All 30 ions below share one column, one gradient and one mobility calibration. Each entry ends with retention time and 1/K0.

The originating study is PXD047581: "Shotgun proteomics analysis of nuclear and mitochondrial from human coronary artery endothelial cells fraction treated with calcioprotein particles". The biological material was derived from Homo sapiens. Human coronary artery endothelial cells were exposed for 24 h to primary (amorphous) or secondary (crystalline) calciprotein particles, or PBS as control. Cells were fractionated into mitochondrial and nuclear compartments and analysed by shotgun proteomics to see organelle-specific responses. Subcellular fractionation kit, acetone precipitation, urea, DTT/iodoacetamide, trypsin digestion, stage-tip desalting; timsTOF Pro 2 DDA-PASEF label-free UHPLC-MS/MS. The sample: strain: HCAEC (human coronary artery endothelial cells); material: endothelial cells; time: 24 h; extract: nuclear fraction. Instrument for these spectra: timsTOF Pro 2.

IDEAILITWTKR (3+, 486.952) RT 35.1 min; 1/K0 = 0.809
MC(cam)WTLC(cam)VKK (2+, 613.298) RT 21.1 min; 1/K0 = 0.934
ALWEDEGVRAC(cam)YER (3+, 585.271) RT 22.2 min; 1/K0 = 0.844
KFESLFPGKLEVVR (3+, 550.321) RT 31.3 min; 1/K0 = 0.870
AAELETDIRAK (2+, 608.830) RT 11.8 min; 1/K0 = 0.945
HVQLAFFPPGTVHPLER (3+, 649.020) RT 34.1 min; 1/K0 = 0.971
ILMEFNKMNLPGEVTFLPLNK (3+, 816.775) RT 48.9 min; 1/K0 = 0.940
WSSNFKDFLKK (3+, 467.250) RT 23.5 min; 1/K0 = 0.737
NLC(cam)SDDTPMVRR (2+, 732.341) RT 12.3 min; 1/K0 = 0.980
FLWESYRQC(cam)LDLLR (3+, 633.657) RT 43.7 min; 1/K0 = 0.863
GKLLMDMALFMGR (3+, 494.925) RT 43.8 min; 1/K0 = 0.776
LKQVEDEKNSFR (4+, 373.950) RT 8.5 min; 1/K0 = 0.739
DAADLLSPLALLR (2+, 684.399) RT 52.2 min; 1/K0 = 0.969
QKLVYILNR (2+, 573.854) RT 19.7 min; 1/K0 = 0.916
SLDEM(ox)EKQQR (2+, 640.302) RT 6.9 min; 1/K0 = 0.922
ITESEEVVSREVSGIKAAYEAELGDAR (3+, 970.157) RT 41.4 min; 1/K0 = 1.133
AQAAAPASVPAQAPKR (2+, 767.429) RT 10.1 min; 1/K0 = 1.076
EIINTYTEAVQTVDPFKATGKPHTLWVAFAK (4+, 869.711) RT 45.2 min; 1/K0 = 1.088
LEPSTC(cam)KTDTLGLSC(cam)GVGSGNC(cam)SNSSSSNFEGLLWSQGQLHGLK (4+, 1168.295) RT 41.7 min; 1/K0 = 1.195
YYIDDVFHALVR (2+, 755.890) RT 45.3 min; 1/K0 = 1.059
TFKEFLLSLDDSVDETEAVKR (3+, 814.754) RT 41.8 min; 1/K0 = 1.051
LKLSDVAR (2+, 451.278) RT 13.4 min; 1/K0 = 0.818
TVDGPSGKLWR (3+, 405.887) RT 14.9 min; 1/K0 = 0.768
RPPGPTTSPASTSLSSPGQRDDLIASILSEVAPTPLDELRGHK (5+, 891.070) RT 48.0 min; 1/K0 = 1.047
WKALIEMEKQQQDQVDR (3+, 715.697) RT 21.0 min; 1/K0 = 0.898
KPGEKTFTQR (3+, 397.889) RT 6.9 min; 1/K0 = 0.736
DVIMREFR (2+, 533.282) RT 18.9 min; 1/K0 = 0.879
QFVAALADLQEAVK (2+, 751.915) RT 42.1 min; 1/K0 = 1.079
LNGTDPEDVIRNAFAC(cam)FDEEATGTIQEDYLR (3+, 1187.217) RT 52.5 min; 1/K0 = 1.105
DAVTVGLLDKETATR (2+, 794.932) RT 25.0 min; 1/K0 = 1.086